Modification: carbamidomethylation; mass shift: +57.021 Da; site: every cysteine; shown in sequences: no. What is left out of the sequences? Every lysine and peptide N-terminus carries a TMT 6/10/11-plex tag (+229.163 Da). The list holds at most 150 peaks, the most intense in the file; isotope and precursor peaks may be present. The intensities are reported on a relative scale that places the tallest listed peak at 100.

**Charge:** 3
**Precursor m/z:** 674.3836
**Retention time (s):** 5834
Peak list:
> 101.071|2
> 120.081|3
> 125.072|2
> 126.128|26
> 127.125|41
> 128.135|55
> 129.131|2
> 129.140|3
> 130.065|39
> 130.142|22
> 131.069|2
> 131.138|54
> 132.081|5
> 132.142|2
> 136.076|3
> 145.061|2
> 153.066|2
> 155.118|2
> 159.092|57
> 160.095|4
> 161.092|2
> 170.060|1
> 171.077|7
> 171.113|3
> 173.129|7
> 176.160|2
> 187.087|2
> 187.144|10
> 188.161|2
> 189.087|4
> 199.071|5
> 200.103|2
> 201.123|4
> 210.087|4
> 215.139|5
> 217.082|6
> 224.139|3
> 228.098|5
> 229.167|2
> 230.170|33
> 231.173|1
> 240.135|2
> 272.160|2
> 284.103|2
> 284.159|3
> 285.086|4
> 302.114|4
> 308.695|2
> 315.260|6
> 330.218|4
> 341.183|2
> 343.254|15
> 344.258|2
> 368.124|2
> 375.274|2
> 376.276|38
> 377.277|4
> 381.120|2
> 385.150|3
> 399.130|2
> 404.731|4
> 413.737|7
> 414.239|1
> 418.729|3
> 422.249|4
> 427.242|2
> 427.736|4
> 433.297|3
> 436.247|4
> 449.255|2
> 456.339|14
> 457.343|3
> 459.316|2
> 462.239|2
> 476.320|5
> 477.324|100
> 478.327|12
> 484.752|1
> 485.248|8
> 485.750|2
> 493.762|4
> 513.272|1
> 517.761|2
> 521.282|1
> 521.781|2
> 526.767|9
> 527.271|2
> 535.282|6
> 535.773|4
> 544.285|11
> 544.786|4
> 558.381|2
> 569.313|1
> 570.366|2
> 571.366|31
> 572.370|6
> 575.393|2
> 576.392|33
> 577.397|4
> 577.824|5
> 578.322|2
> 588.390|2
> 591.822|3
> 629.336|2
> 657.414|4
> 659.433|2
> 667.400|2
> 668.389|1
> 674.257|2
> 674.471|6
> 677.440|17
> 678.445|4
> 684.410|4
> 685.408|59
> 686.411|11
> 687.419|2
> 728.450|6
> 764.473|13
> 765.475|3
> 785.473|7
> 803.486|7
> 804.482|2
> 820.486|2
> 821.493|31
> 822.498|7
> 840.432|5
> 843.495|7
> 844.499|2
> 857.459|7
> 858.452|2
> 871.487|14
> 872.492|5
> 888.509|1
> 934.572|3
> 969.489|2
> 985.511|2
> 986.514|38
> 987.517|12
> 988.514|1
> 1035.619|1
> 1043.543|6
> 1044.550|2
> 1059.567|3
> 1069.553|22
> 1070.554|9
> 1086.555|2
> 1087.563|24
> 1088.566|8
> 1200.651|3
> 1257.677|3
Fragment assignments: y1 +K (376.276), y2 +T (477.324), y3 +V (576.392), y4 +T (677.440), y5 +S (764.473), y6 +G (821.493), y7 +L (934.572), y8 +T (1035.619), b1 +L (343.254), b2 +L (456.339), b3 +D (571.366), b4 +N (685.408), b5 +W (871.487), b6 +D (986.514), b7 +T (1087.563), b8 +L (1200.651), b9 +G (1257.677), y2-H2O (459.316), y3-H2O (558.381), y4-H2O (659.433), y4-H2O++ (330.218), y6-H2O (803.486), b4-H2O (667.400), b6-NH3 (969.489), b7-H2O (1069.553), a1 (315.260), a4 (657.414), a5 (843.495), a7 (1059.567), internal GS (145.061), internal ST-CO (161.092), internal ST-H2O (171.077), internal LG (171.113), internal TV-CO (173.129), internal TL-CO (187.144), internal ST (189.087), internal DT-H2O (199.071), internal TV (201.123), internal TL (215.139), internal DT (217.082), internal TLG (272.160), internal WD (302.114), immonium W (159.092), tag ion (230.170), reporter (126.128), reporter (127.125), reporter (128.135), reporter (129.131), reporter (129.140), reporter (130.142), reporter (131.138), reporter 13C (132.142), immonium W 13C (160.095), tag ion 13C (231.173), b1 13C (344.258), y1 13C (377.277), b2 13C (457.343), y2 13C (478.327), b3 13C (572.370), y3 13C (577.397), y4 13C (678.445), b4 13C (686.411), b4 13C2 (687.419), y5 13C (765.475), y6-H2O 13C (804.482), y6 13C (822.498), a5 13C (844.499), b5 13C (872.492), b6 13C (987.517), b6 13C2 (988.514), b7-H2O 13C (1070.554), b7 13C (1088.566)
Ranking: {"LLDNWDTLGSTVTK": "firm, 99%"}
Modified residues: only the fixed ones
Formula: C85[13C]8H151N19[15N]2O28
Error: +2.1 ppm
Intensity explained: 77%
Backbone bonds with an ion: 13 of 13
Neutral mass: 2020.129 Da

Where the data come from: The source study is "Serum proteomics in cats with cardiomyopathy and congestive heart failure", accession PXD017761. Species of origin: Felis catus. The proteins were cleaved with trypsin. The peptides were measured on Q Exactive.